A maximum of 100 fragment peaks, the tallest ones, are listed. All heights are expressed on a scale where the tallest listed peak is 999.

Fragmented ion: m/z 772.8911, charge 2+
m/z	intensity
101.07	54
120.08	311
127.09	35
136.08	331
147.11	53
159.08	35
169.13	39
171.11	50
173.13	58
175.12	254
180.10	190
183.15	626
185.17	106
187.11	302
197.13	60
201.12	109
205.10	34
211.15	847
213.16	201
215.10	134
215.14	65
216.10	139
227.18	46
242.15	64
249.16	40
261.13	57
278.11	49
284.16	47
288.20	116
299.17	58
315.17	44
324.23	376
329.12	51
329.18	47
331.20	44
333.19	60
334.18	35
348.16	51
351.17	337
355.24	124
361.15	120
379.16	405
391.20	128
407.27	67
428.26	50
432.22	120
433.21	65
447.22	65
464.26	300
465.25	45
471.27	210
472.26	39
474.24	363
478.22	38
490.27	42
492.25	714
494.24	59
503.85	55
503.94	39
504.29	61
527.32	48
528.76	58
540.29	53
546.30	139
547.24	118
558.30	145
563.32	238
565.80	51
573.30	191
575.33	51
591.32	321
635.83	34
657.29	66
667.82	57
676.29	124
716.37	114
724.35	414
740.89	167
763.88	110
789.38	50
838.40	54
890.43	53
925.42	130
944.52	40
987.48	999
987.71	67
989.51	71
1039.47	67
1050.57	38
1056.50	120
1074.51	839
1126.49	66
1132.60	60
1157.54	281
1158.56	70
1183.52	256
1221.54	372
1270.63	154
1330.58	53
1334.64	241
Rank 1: PLLM(ox)SPTLEDQER
Reliability: near certain
Monoisotopic mass: 1543.7552 Da; Explained intensity: 48%; Bonds covered: 11 of 12; Protein: Splicing factor 3B subunit 1 (SF3B1, O75533); Position in protein: 537-549; Organism: Homo sapiens; Measured neutral mass: 1543.768 Da; Order not fixed by the main ion series: Q11-E12
Annotation:
  987.48 y8
  211.15 b2
  1074.51 y9
  183.15 a2
  724.35 y12(2+)
  324.23 b3
  1221.54 y10
  1157.54 y10-CH4SO
  175.12 y1
  1334.64 y11
  471.27 b4
  740.89 precursor-CH4SO(2+)
  1270.63 y11-CH4SO
  558.30 b5
  676.29 y5
  1056.50 y9-H2O
  432.22 y3
  547.24 y4
  763.88 precursor-H2O(2+)
  407.27 b4-CH4SO
  215.14 internal TL
  197.13 internal TL-H2O
  494.24 y8(2+)
  528.76 y9-H2O(2+)
  667.82 y11(2+)
  261.13 internal LM(ox)
  101.07 immonium Q
  890.43 y7
  540.29 b5-H2O
  348.16 internal LM(ox)S
  789.38 y6
  227.18 internal LL

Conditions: Sample species: Homo sapiens. Experimental condition: method: Q Exactive, LC-MS/MS. Fragmented using HCD.